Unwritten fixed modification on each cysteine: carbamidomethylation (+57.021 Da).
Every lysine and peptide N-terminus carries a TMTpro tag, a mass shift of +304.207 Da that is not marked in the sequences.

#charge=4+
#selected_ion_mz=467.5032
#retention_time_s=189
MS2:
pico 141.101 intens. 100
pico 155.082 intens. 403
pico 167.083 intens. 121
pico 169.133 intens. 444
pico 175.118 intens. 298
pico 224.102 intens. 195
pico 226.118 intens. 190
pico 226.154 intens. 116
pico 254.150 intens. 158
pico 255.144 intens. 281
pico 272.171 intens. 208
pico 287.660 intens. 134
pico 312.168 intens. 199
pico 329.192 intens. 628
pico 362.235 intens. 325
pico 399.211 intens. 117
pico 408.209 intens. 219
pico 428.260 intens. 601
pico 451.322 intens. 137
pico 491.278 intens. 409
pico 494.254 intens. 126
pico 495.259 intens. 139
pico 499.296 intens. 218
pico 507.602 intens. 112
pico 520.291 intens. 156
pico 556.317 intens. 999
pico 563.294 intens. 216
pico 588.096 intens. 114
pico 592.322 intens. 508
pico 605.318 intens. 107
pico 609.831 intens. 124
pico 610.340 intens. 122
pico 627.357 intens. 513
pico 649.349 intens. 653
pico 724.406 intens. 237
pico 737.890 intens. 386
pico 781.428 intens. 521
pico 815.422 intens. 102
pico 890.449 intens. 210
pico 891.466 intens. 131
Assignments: y_1 at 175.118, y_2 at 272.171, y_3 at 329.192, y_4 at 428.260, y_5 at 499.296, y_6 at 556.317, y_7 at 627.357, y_8 at 724.406, y_9 at 781.428, y_14²⁺ at 609.831, b_1 at 362.235, b_2 at 491.278, b_3 at 592.322, b_4 at 649.349, b_7 at 890.449, y_2-NH3 at 255.144, y_3-NH3 at 312.168, b_6-H2O at 815.422, internal GP at 155.082, internal GPA at 226.118, internal GPV at 254.150
Best match: GETGPSGPVGPAGAVGPR
Est. probability: 99%
Chemical formula: C74[13C]7H132N22[15N]2O26 | Theoretical neutral mass: 1865.9920 Da | Precursor mass error: -4.4 ppm | Share of listed intensity explained: 71% | Bonds covered: 14 of 17 | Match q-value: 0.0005 | From protein: Collagen alpha-2(I) chain (COL1A2, P08123) | Protein's organism: Homo sapiens | Neutral mass: 1865.984 Da

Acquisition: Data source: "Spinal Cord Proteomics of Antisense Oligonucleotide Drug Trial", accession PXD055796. This one is from Homo sapiens. Protein cleavage by trypsin. Peptides were fragmented with HCD and the spectra were recorded on Orbitrap Astral.